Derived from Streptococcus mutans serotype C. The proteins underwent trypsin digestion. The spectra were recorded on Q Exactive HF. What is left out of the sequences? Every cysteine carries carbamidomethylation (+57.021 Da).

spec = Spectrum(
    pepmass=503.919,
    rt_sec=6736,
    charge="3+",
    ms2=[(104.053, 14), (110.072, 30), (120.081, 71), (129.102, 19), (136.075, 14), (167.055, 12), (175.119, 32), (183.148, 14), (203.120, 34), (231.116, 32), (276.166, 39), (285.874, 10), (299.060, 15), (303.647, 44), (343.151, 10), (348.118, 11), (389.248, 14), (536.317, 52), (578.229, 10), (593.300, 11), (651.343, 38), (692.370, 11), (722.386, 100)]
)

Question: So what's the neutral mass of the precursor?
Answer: The value is 1508.735 Da, the product of (m/z − 1.00728) and 3.

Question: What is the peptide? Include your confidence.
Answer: MVMTDPIADFLTR
How sure: almost certain
Alternatives: none

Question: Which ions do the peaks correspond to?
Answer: 175.119 y1; 276.166 y2; 389.248 y3; 536.317 y4; 651.343 y5; 722.386 y6; 231.116 b2; 578.229 b5; 203.120 a2; 104.053 imm M; 120.081 imm F

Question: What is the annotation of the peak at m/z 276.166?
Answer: The ion at m/z 276.166 is y2, corresponding to the last 2 residues (TR), charge 1+.

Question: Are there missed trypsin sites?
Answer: Zero missed sites.

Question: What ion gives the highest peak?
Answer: The signal at m/z 722.386 is annotated y6: the last 6 residues (ADFLTR), charge 1+.